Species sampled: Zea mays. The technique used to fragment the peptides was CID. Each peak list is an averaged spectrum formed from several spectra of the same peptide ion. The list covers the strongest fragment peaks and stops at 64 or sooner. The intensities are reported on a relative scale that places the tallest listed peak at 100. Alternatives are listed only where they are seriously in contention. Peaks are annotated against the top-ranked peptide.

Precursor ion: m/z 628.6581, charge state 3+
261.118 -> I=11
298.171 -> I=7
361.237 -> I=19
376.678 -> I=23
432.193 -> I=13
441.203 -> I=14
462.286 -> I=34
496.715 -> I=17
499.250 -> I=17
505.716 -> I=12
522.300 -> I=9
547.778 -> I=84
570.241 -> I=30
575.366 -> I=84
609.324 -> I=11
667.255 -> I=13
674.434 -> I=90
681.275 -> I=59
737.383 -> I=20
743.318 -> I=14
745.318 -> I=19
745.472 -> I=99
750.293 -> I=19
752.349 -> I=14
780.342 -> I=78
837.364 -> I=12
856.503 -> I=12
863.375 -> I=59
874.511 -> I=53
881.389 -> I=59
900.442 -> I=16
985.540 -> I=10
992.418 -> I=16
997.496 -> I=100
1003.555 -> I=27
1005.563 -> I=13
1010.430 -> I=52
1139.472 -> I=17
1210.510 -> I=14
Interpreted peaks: y3 361.237, y4 462.286, y5 575.366, y6 674.434, y7 745.472, y8 874.511, y9 1003.555, b6 681.275, b7 780.342, b8 881.389, b8^2+ 441.203, b9 1010.430, b9^2+ 505.716, b10 1139.472, b10^2+ 570.241, b11 1210.510, y8-H2O 856.503, y9-H2O 985.540, b8-H2O 863.375, b8-H2O^2+ 432.193, b9-H2O 992.418, b9-H2O^2+ 496.715, a7 752.349
First choice: LGEHEDVTEEAVLTTLK
How sure: 0.99
Modified residues: none; Chemical formula: C81H134N20O31; Theoretical neutral mass: 1882.9524 Da